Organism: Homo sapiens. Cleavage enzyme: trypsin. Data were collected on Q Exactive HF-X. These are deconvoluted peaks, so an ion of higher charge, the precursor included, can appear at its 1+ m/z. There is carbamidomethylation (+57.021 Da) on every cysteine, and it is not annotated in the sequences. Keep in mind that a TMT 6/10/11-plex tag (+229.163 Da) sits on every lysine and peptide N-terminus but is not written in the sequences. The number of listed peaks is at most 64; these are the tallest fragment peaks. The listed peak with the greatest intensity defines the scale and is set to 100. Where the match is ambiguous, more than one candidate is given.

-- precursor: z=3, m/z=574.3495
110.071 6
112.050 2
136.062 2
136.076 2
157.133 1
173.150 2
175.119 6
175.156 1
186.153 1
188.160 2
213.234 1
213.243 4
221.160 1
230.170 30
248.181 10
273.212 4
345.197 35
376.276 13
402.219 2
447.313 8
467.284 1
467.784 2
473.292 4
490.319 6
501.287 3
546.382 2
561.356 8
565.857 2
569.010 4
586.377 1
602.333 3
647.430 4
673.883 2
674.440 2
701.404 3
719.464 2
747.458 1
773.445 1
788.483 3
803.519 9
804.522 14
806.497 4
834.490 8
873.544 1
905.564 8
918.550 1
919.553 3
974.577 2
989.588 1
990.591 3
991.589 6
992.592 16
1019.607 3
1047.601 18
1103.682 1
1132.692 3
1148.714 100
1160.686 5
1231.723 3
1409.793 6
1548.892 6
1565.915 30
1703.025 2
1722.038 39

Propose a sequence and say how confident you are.
1) KCSVNLANK	almost certain

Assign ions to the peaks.
230.170 (intact tag), 376.276 (y1), 467.284 (b4++), 473.292 (y2-NH3), 490.319 (y2), 561.356 (y3), 674.440 (y4), 719.464 (a2), 747.458 (b2), 788.483 (y5), 806.497 (a3), 834.490 (b3), 974.577 (y7), 1019.607 (a5), 1047.601 (b5), 1132.692 (a6), 1160.686 (b6), 1231.723 (b7)

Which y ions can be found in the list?
y1, y2, y3, y4, y5 and y7.

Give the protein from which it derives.
Isoform 1 of Four and a half LIM domains protein 1 (FHL1, Q13642-1), residues 254 to 262 (not unique: other genes encoding it, 2).

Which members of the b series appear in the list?
b2, b3, b4, b5, b6 and b7.